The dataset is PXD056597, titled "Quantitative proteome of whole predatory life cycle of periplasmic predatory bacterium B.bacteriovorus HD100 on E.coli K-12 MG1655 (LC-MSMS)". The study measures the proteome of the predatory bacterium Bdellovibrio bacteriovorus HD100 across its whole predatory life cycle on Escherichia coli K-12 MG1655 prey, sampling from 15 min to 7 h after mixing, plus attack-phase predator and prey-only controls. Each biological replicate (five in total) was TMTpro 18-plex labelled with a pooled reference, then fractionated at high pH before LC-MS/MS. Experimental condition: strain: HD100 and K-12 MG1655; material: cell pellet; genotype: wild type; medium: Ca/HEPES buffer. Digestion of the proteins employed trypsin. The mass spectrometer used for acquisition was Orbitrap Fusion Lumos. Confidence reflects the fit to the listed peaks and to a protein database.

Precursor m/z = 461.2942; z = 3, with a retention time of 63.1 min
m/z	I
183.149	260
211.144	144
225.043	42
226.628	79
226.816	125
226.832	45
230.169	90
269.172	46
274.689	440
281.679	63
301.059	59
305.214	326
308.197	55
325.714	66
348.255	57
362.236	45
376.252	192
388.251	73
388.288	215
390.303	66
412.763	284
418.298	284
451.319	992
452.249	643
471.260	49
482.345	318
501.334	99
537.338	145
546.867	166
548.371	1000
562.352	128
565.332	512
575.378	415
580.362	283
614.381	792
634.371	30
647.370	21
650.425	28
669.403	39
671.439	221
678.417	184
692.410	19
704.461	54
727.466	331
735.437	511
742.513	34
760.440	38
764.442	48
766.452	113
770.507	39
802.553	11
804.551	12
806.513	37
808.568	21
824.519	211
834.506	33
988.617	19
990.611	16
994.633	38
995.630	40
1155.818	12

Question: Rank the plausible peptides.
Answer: [+304.2071]-M[+15.9949]IIGVPK[+304.2071]
Match probability: 98%
Not ruled out: -

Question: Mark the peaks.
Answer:
  274.689 y2++
  305.214 whole tag
  451.319 y1
  452.249 b1
  501.334 b2-CH4SO
  537.338 a2
  548.371 y2
  565.332 b2
  650.425 a3
  671.439 b4-CH4SO
  678.417 b3
  704.461 y4
  735.437 b4
  770.507 b5-CH4SO
  806.513 a5
  834.506 b5

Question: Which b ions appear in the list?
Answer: b1, b2, b3, b4 and b5.

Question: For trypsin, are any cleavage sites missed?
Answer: Missed sites: 0.

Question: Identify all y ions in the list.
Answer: y1, y2 and y4.